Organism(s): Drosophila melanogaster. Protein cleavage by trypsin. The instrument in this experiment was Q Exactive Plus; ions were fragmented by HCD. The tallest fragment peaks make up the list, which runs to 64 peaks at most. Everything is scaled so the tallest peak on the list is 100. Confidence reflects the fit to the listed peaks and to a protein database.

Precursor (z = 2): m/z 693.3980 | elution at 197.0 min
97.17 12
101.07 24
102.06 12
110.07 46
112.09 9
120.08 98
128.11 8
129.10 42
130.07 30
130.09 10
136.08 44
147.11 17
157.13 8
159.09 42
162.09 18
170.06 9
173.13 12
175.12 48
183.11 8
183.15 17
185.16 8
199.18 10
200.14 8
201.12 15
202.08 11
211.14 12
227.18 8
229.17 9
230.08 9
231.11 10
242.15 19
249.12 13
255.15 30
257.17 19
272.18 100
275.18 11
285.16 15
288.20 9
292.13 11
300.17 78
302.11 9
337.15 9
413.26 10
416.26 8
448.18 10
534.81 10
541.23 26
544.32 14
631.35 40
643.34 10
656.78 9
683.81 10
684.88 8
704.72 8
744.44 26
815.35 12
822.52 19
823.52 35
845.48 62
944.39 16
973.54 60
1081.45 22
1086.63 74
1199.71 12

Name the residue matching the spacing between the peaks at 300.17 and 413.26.
The peaks are 113.09 apart, matching leucine or isoleucine (L/I) with residue mass 113.08.

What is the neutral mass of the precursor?
1384.781 Da [(m/z − 1.00728) × 2].

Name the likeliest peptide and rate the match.
WLLQTLSQQLR
How sure: firm
Other candidates: n/a

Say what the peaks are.
101.07 (Q immonium), 112.09 (R-NH3 immonium), 159.09 (W immonium), 173.13 (LS-CO internal), 175.12 (y1), 183.11 (LS-H2O internal), 199.18 (LL-CO internal), 201.12 (LS internal), 227.18 (LL internal), 242.15 (LQ internal), 272.18 (a2), 288.20 (y2), 300.17 (b2), 413.26 (b3), 416.26 (y3), 534.81 (y9-H2O^2), 544.32 (y4), 631.35 (y5), 684.88 (prec-NH3^2), 744.44 (y6), 845.48 (y7), 973.54 (y8), 1086.63 (y9), 1199.71 (y10)